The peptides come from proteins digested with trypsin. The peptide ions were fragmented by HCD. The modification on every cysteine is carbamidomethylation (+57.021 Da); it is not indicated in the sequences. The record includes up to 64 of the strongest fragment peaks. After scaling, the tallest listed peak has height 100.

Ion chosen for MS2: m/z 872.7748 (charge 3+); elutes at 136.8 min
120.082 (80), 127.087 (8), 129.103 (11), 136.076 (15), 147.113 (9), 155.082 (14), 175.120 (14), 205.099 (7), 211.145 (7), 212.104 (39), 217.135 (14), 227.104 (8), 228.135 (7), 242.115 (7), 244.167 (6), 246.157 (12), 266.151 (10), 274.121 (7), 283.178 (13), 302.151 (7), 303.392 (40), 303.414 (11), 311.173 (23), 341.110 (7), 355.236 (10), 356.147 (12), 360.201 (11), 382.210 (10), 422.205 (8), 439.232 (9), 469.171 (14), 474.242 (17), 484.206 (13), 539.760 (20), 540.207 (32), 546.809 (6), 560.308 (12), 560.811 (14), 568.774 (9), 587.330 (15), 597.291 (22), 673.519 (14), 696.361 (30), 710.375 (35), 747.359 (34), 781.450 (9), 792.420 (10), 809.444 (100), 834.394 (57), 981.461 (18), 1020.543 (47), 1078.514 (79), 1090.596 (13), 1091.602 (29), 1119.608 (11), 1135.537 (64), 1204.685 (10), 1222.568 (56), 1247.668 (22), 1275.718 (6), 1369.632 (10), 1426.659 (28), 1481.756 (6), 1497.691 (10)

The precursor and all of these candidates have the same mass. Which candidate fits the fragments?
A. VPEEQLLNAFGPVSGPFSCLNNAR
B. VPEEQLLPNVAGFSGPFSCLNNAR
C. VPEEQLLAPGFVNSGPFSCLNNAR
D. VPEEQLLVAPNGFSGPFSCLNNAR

B fits best.

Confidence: 0.99
Fragment annotation:
120.082 → imm(F)
127.087 → int(GP-CO)
155.082 → int(GP)
175.120 → y1
205.099 → int(GF)
211.145 → int(LP)
212.104 → int(PN)
227.104 → int(PE)
228.135 → int(LN)
242.115 → int(SGP)
246.157 → y2
274.121 → int(CL)
302.151 → int(GPF)
311.173 → int(PNV)
355.236 → int(QLL)
356.147 → int(PEE)
360.201 → y3
382.210 → int(PNVA)
439.232 → int(PNVAG)
474.242 → y4
484.206 → int(PEEQ)
539.760 → y9^2
587.330 → y5
597.291 → int(PEEQL)
696.361 → b6
710.375 → int(PEEQLL)
747.359 → y6
781.450 → a7
792.420 → b7-NH3
809.444 → b7
834.394 → y7
981.461 → y8
1020.543 → b9
1078.514 → y9
1119.608 → b10
1135.537 → y10
1222.568 → y11
1247.668 → b12
1369.632 → y12
1426.659 → y13
1497.691 → y14